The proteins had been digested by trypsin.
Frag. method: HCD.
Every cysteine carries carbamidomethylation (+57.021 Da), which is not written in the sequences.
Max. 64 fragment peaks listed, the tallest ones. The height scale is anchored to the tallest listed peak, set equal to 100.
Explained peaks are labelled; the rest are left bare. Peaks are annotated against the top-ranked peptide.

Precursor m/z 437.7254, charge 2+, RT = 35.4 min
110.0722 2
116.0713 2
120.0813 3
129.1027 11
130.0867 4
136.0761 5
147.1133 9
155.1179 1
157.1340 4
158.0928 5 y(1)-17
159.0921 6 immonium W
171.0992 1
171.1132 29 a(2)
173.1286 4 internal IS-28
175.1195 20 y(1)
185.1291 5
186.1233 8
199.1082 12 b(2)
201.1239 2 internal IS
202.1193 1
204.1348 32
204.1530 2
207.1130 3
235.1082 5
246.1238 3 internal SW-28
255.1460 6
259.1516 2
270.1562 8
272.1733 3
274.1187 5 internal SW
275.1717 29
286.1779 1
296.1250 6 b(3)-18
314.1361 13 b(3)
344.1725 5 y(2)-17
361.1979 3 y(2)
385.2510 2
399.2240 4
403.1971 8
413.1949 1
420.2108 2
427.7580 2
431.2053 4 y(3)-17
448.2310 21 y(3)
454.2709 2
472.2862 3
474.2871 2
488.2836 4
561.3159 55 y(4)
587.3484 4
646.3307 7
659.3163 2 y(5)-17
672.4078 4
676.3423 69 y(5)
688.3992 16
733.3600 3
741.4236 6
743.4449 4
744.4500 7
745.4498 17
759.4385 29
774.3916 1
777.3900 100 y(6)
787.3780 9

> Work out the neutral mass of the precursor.
873.436 Da, calculated as (m/z − 1.00728) × 2.

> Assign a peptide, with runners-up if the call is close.
  PTDISWR: 99%

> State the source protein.
MANSC domain-containing protein 1 (MANSC1, Q9H8J5), residues 163 to 169.

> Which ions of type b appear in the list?
b2 and b3.

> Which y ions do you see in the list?
y1, y2, y3, y4, y5 and y6.